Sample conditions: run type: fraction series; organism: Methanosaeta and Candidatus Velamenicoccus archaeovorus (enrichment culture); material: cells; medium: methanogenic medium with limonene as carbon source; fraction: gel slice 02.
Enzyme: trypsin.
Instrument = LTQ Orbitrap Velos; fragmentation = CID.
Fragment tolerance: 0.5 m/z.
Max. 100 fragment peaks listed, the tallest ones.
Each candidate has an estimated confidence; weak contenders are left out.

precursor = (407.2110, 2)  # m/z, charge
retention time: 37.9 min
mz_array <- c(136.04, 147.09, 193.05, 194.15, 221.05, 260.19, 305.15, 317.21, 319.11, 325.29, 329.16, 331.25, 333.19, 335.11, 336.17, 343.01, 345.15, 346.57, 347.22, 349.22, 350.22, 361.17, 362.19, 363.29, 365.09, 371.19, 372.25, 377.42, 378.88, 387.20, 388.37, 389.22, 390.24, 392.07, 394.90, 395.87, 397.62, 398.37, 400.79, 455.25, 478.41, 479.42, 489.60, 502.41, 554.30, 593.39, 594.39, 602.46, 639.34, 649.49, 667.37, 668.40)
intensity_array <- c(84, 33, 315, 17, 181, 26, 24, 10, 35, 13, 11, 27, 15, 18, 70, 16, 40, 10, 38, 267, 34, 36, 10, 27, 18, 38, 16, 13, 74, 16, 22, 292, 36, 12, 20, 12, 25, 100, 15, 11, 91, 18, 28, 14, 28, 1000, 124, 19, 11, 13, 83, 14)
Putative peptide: GYDFAIK [very high]
Explained intensity: 65%
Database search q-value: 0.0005
Observed mass: 812.407 Da
Interpreted peaks: Imm-Y at 136.04, y1 at 147.09, a2 at 193.05, b2 at 221.05, y2 at 260.19, b3-NH3 at 319.11, y3 at 331.25, b3 at 336.17, y6^2 at 378.88, p-H2O^2 at 398.37, y4 at 478.41, y4 13C at 479.42, b5 at 554.30, y5 at 593.39, y5 13C at 594.39, b6 at 667.37, b6 13C at 668.40